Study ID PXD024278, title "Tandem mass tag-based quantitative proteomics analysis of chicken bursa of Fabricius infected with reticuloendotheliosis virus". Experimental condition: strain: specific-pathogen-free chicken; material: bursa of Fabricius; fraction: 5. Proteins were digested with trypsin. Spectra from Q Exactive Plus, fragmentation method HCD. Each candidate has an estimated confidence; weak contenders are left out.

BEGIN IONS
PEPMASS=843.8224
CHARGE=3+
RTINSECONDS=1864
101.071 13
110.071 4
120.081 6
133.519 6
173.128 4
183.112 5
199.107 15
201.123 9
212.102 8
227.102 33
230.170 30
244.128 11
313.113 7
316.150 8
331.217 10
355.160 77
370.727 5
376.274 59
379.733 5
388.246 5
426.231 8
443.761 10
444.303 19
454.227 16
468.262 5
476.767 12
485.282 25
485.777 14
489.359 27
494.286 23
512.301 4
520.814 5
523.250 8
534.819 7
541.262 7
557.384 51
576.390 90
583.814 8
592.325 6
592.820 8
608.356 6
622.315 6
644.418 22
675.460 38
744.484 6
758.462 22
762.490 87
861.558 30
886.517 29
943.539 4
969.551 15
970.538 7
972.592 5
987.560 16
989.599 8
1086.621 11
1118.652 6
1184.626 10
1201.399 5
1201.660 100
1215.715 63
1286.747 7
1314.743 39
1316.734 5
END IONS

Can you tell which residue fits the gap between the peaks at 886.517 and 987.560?
For a gap of 101.043, the match is threonine (T), with residue mass 101.048.

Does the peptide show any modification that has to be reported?
Yes, the peptide has a TMT 6/10/11-plex tag on the N-terminus and a TMT 6/10/11-plex tag on K19.

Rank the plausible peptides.
[TMT6plex]-TILSNQTVDIPEQVSVSLK[TMT6plex], probability 99%

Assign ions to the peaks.
376.274 [y1]; 489.359 [y2]; 576.390 [y3]; 675.460 [y4]; 762.490 [y5]; 861.558 [y6]; 1118.652 [y8]; 1215.715 [y9]; 608.356 [y9(2+)]; 331.217 [b1]; 444.303 [b2]; 557.384 [b3]; 644.418 [b4]; 758.462 [b5]; 886.517 [b6]; 987.560 [b7]; 1086.621 [b8]; 1201.660 [b9]; 1314.743 [b10]; 744.484 [y5-H2O]; 972.592 [y7-NH3]; 969.551 [b7-H2O]; 970.538 [b7-NH3]; 1184.626 [b9-NH3]; 1286.747 [a10]; 173.128 [int LS-CO]; 183.112 [int LS-H2O]; 199.107 [int PE-CO]; 201.123 [int LS]; 227.102 [int PE]; 316.150 [int TVD]; 355.160 [int PEQ]; 454.227 [int PEQV]; 541.262 [int PEQVS]; 101.071 [imm. Q]; 230.170 [intact tag]

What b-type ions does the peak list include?
b1, b2, b3, b4, b5, b6, b7, b8, b9 and b10.

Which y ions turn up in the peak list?
y1, y2, y3, y4, y5, y6, y8 and y9.